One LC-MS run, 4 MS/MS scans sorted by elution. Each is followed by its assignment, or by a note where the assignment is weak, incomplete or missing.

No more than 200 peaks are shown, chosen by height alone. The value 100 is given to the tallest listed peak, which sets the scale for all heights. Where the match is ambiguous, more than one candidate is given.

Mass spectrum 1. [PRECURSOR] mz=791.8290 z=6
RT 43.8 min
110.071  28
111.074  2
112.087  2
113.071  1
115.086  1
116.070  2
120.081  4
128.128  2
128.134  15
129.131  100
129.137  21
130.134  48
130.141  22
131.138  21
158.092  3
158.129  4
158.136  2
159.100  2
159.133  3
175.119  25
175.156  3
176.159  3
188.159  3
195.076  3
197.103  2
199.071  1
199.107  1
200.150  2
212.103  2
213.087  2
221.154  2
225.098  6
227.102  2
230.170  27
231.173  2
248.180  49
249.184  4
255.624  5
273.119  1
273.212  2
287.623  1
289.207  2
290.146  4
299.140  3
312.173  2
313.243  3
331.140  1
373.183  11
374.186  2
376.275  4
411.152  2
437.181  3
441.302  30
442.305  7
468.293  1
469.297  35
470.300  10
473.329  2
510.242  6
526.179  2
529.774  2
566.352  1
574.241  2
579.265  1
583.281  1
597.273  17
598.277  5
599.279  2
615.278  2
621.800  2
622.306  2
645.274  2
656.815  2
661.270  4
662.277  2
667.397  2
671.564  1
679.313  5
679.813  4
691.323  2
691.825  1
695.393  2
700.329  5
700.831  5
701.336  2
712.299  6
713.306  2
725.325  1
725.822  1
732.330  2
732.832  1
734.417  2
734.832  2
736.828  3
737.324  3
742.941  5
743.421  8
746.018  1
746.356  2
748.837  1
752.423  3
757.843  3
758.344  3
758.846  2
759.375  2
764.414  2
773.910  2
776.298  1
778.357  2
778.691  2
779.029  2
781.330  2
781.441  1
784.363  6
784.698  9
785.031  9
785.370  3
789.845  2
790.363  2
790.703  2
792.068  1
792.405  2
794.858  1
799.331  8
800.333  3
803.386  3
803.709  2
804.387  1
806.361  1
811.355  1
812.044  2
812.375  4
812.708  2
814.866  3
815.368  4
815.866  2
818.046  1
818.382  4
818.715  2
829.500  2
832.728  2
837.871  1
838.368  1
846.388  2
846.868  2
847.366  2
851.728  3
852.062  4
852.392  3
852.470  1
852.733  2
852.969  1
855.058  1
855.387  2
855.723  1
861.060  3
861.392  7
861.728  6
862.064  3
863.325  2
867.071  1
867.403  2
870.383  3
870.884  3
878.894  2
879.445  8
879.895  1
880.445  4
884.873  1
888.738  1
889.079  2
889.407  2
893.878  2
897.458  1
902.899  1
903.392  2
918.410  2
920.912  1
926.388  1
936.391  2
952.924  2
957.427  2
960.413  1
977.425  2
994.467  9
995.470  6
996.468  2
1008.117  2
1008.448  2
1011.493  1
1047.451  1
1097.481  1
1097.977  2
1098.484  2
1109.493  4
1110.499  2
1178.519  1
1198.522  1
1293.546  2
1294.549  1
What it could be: {"[+229.1629]-QK[+229.1629]PES[+79.9663]DDDS[+79.9663]DRENK[+229.1629]GEDTEMQNDSFHSDSHM[+15.9949]DR at M+1": "15%", "[+229.1629]-QK[+229.1629]PES[+79.9663]DDDSDRENK[+229.1629]GEDT[+79.9663]EMQNDSFHSDSHM[+15.9949]DR at M+1": "10%", "[+229.1629]-QK[+229.1629]PES[+79.9663]DDDSDRENK[+229.1629]GEDTEMQNDS[+79.9663]FHSDSHM[+15.9949]DR at M+1": "5%", "[+229.1629]-QK[+229.1629]PES[+79.9663]DDDS[+79.9663]DREN[+0.9840]K[+229.1629]GEDTEMQNDSFHSDSHM[+15.9949]DR": "5%"}
Labelled peaks (first sequence): 110.071 (immonium H), 111.074 (immonium H M+1), 112.087 (immonium R-NH3), 120.081 (immonium F), 128.128 (reporter), 128.134 (reporter), 129.131 (reporter), 129.137 (reporter), 130.134 (reporter), 130.141 (reporter), 131.138 (reporter), 158.092 (y1-NH3), 175.119 (y1), 230.170 (intact tag), 231.173 (intact tag M+1), 255.624 (y4-CH4SO²⁺), 273.119 (y2-NH3), 287.623 (y4²⁺), 290.146 (y2), 299.140 (y5-CH4SO²⁺), 331.140 (y5²⁺), 373.183 (y3-CH4SO), 374.186 (y3-CH4SO M+1), 437.181 (y3), 510.242 (y4-CH4SO), 574.241 (y4), 597.273 (y5-CH4SO), 598.277 (y5-CH4SO M+1), 599.279 (y5-CH4SO M+2), 661.270 (y5), 662.277 (y5 M+1), 712.299 (b13³⁺), 776.298 (y6), 799.331 (y7-CH4SO), 800.333 (y7-CH4SO M+1), 863.325 (y7), 936.391 (y8-CH4SO)

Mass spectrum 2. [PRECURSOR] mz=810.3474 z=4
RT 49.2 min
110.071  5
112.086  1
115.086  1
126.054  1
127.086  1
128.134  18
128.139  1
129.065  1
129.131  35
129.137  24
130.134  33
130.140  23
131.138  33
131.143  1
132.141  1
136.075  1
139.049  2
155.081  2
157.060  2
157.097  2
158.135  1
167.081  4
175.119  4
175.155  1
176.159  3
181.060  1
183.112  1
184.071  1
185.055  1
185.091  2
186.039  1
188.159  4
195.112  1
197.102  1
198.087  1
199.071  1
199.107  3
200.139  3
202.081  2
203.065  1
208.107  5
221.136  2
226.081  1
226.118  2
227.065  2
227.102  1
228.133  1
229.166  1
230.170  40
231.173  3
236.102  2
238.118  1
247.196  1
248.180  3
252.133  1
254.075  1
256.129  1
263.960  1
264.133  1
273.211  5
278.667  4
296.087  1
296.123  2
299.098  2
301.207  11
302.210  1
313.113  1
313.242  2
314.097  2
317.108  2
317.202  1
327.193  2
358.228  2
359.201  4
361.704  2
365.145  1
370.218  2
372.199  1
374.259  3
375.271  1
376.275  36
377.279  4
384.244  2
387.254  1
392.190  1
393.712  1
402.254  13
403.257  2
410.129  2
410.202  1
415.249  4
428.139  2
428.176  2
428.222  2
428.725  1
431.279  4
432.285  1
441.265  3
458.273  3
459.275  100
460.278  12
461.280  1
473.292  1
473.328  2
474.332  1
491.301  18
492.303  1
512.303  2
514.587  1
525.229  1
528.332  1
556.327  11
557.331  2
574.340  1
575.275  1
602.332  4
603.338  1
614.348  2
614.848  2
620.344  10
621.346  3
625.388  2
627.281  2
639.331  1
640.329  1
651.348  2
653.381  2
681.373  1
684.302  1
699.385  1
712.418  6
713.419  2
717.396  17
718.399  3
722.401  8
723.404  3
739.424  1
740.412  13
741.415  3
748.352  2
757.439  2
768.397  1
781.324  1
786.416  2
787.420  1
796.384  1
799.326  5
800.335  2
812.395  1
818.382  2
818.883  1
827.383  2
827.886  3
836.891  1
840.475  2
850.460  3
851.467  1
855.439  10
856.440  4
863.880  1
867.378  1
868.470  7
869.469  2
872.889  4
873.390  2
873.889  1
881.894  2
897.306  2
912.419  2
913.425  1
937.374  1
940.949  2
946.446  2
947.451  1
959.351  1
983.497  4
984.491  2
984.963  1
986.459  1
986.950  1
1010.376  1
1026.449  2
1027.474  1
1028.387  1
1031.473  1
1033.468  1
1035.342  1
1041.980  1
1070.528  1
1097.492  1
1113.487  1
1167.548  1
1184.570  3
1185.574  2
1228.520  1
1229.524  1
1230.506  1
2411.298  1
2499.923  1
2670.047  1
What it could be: {"[+229.1629]-ATGPPSQN[+0.9840]S[+79.9663]NIGTGRGSEGDC[+57.0215]S[+79.9663]PEDK[+229.1629] at M+1": "80%", "[+229.1629]-ATGPPSQNS[+79.9663]N[+0.9840]IGTGRGSEGDC[+57.0215]S[+79.9663]PEDK[+229.1629] at M+1": "10%"}
Labelled peaks (first sequence): 112.086 (immonium R-NH3), 127.086 (int. GP-CO), 128.134 (reporter), 128.139 (reporter), 129.131 (reporter), 129.137 (reporter), 130.134 (reporter), 130.140 (reporter), 131.138 (reporter), 131.143 (reporter), 132.141 (reporter M+1), 155.081 (int. GP), 157.097 (int. PS-CO), 167.081 (int. PS-H2O), 185.091 (int. PS), 195.112 (int. PP), 199.107 (int. PE-CO), 200.139 (int. NI-CO), 227.102 (int. PE), 228.133 (int. NI), 230.170 (intact tag), 231.173 (intact tag M+1), 238.118 (int. TGP-H2O), 252.133 (int. GPP), 256.129 (int. TGP), 273.211 (a1), 301.207 (b1), 302.210 (b1 M+1), 359.201 (y4²⁺), 372.199 (int. GTGR), 374.259 (a2), 376.275 (y1), 377.279 (y1 M+1), 384.244 (b2-H2O), 393.712 (y5-H3PO4²⁺), 402.254 (b2), 403.257 (b2 M+1), 410.202 (int. PPSQ), 428.176 (int. PSQN[+0.9840]), 431.279 (a3), 432.285 (a3 M+1), 441.265 (b3-H2O), 459.275 (b3), 460.278 (b3 M+1), 461.280 (b3 M+2), 473.292 (y2-H2O), 491.301 (y2), 492.303 (y2 M+1), 525.229 (int. PPSQN[+0.9840]), 528.332 (a4), 556.327 (b4), 557.331 (b4 M+1), 602.332 (y3-H2O), 603.338 (y3-H2O M+1), 620.344 (y3), 621.346 (y3 M+1), 625.388 (a5), 653.381 (b5), 699.385 (y4-H2O), 712.418 (a6), 713.419 (a6 M+1), 717.396 (y4), 718.399 (y4 M+1), 722.401 (b6-H2O), 723.404 (b6-H2O M+1), 740.412 (b6), 741.415 (b6 M+1), 786.416 (y5-H3PO4), 787.420 (y5-H3PO4 M+1), 840.475 (a7), 850.460 (b7-H2O), 851.467 (b7-H2O M+1), 868.470 (b7), 869.469 (b7 M+1), 881.894 (y15-H3PO4²⁺), 946.446 (y6-H3PO4), 947.451 (y6-H3PO4 M+1), 983.497 (b8)

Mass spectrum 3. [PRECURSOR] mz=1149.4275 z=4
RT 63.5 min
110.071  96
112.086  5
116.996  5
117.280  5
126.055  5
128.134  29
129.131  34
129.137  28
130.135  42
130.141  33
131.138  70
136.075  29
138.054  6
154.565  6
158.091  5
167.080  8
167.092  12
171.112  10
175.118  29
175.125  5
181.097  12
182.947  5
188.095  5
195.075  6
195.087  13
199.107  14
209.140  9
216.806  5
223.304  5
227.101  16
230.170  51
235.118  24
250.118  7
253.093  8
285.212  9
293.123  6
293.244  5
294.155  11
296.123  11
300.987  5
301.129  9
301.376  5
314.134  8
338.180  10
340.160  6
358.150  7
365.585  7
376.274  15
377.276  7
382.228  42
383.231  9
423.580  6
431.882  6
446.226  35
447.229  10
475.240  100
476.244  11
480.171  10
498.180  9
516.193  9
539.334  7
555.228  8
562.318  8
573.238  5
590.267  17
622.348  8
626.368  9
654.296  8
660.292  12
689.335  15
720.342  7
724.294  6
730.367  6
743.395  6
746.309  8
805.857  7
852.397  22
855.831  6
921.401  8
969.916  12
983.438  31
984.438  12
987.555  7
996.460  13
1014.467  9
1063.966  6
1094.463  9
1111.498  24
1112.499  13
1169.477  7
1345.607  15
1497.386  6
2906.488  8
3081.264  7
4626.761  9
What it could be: {"[+229.1629]-M[+15.9949]S[+79.9663]PT[+79.9663]YS[+79.9663]SDPESSDYGHVQS[+79.9663]PPSC[+57.0215]TSPHQMYVDHYR": "10%", "[+229.1629]-M[+15.9949]S[+79.9663]PT[+79.9663]YS[+79.9663]SDPESSDYGHVQSPPSC[+57.0215]TS[+79.9663]PHQMYVDHYR": "10%", "[+229.1629]-M[+15.9949]S[+79.9663]PT[+79.9663]YS[+79.9663]S[+79.9663]DPESSDYGHVQSPPSC[+57.0215]TSPHQMYVDHYR": "5%", "[+229.1629]-M[+15.9949]S[+79.9663]PT[+79.9663]Y[+79.9663]SSDPESSDYGHVQS[+79.9663]PPSC[+57.0215]TSPHQMYVDHYR": "5%"}
Positional isomers that this scan does not fully resolve.
Labelled peaks (first sequence): 110.071 (immonium H), 112.086 (immonium R-NH3), 128.134 (reporter), 129.131 (reporter), 129.137 (reporter), 130.135 (reporter), 130.141 (reporter), 131.138 (reporter), 136.075 (immonium Y), 158.091 (y1-NH3), 167.092 (int. GH-CO), 175.118 (y1), 195.087 (int. GH), 199.107 (int. PE-CO), 227.101 (int. PE), 230.170 (intact tag), 235.118 (int. PH), 253.093 (int. DH), 294.155 (int. GHV), 296.123 (int. PES-H2O), 301.129 (int. HY), 314.134 (int. PES), 338.180 (y2), 358.150 (int. YGH), 446.226 (b2-H3PO4), 447.229 (b2-H3PO4 M+1), 475.240 (y3), 476.244 (y3 M+1), 516.193 (int. PESSD), 573.238 (y4-NH3), 590.267 (y4), 689.335 (y5), 724.294 (b4-H3PO4), 852.397 (y6), 983.438 (y7), 984.438 (y7 M+1), 1094.463 (y8-NH3), 1111.498 (y8), 1112.499 (y8 M+1), 1345.607 (y10)

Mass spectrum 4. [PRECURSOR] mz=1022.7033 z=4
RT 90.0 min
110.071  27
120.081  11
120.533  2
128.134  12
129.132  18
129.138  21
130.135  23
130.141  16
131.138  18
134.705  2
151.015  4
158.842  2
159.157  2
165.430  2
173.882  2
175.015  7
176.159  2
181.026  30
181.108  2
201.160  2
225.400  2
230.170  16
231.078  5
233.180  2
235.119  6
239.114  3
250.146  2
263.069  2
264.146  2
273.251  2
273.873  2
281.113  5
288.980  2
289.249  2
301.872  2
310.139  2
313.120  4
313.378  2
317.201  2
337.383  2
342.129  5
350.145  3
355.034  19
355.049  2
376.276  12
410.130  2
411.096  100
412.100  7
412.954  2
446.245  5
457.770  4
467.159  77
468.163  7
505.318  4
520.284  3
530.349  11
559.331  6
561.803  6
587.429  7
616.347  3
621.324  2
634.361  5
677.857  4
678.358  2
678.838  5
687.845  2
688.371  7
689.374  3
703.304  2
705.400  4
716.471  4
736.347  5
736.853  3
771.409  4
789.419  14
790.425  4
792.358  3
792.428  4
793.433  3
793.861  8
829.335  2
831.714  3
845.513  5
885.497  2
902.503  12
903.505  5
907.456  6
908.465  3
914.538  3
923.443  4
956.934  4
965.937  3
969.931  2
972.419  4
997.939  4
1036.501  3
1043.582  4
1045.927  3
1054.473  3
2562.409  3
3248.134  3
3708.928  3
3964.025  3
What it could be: {"[+229.1629]-SLEETLHT[+79.9663]VDLS[+79.9663]SDDDLPHDEEALEDSAEEK[+229.1629] at M+1": "35%", "[+229.1629]-SLEETLHT[+79.9663]VDLSS[+79.9663]DDDLPHDEEALEDSAEEK[+229.1629] at M+1": "35%", "[+229.1629]-SLEETLHTVDLS[+79.9663]S[+79.9663]DDDLPHDEEALEDSAEEK[+229.1629] at M+1": "20%"}
Positional isomers that this scan does not fully resolve.
Labelled peaks (first sequence): 110.071 (immonium H), 128.134 (reporter), 129.132 (reporter), 129.138 (reporter), 130.135 (reporter), 130.141 (reporter), 131.138 (reporter), 230.170 (intact tag), 317.201 (b1), 350.145 (int. PHD), 376.276 (y1), 505.318 (y2), 520.284 (b7²⁺), 559.331 (b3), 561.803 (b8-H3PO4²⁺), 616.347 (y3-H2O), 634.361 (y3), 688.371 (b4), 689.374 (b4 M+1), 705.400 (y4), 771.409 (b5-H2O), 789.419 (b5), 790.425 (b5 M+1), 792.428 (y5), 793.433 (y5 M+1), 902.503 (b6), 903.505 (b6 M+1), 907.456 (y6), 908.465 (y6 M+1), 1036.501 (y7)

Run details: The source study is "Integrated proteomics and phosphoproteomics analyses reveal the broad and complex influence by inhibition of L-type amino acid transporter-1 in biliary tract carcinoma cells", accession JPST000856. Organism(s): Homo sapiens. The protease here was trypsin. Analysis was carried out on Q Exactive.